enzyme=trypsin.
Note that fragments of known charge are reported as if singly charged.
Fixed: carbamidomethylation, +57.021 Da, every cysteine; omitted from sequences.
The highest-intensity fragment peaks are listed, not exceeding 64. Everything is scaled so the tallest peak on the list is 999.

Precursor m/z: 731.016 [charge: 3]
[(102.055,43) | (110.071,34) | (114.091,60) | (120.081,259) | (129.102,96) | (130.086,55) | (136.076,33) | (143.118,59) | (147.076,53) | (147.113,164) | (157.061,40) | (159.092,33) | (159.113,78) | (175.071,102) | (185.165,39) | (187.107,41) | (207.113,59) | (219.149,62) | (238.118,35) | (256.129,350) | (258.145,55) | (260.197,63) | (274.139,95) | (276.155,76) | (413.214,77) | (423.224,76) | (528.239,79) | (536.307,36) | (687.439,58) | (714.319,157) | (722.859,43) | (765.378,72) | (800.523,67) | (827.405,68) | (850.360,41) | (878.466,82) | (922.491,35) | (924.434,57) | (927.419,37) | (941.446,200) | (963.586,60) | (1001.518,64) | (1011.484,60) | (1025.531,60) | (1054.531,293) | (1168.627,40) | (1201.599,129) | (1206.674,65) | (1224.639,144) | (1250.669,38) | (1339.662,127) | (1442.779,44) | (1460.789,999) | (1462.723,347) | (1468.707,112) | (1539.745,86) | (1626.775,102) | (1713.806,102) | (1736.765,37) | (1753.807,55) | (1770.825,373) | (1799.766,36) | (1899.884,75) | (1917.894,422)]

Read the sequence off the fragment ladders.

The precursor ion (m/z 731.016, charge 3+) has a neutral mass of 2190.026 Da.

Beginning at water plus a proton (19.018), read the y ions from the C-terminus:
y1 147.113: +128.095 = K
y2 276.155: +129.042 = E
y3 413.214: +137.059 = H
y4 528.239: +115.025 = D
y5 714.319: +186.080 = W
y6 827.405: +113.086 = L/I
y7 941.446: +114.041 = N
y8 1054.531: +113.085 = L/I
y10 1224.639: +170.108 = possibly A + V, or G + L/I
y11 1339.662: +115.023 = D
y12 1468.707: +129.045 = E
y13 1539.745: +71.038 = A
y14 1626.775: +87.030 = S
y15 1713.806: +87.031 = S
y16 1770.825: +57.019 = G
y17 1917.894: +147.069 = F
Taking the last y ion from MH+ leaves 273.14 = a stretch of undetermined residues

The b ions, taken from the N-terminus, build up from a proton (1.007):
b2 175.071: +174.064 = tentatively S + S
b3 274.139: +99.068 = V

These singly charged ions give only part of the sequence: [174.064 Da]VFGSSAED[170.108 Da]LNLWDHEK. L stands for leucine or isoleucine, which have the same mass.

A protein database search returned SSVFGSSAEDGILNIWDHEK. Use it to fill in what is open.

174.064: SS, 174.064 by calculation
170.108: GI, 170.106 by calculation
The whole peptide comes to 2190.023 Da, against 2190.026 measured.

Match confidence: 0.99
Peak labels:
147.11  y1 +K
276.16  y2 +E
413.21  y3 +H
207.11  y3++
528.24  y4 +D
714.32  y5 +W
827.41  y6 +I
941.45  y7 +N
1054.53  y8 +L
1224.64  y10 +GI
1339.66  y11 +D
1468.71  y12 +E
1539.75  y13 +A
1626.78  y14 +S
1713.81  y15 +S
1770.83  y16 +G
1917.89  y17 +F
175.07  b2 +SS
274.14  b3 +V
129.10  y1-H2O
130.09  y1-NH3
258.15  y2-H2O
1753.81  y16-NH3
1899.88  y17-H2O
157.06  b2-H2O
256.13  b3-H2O
147.08  a2
159.11  int SV-CO
187.11  int SV
102.06  imm. E
110.07  imm. H
120.08  imm. F
159.09  imm. W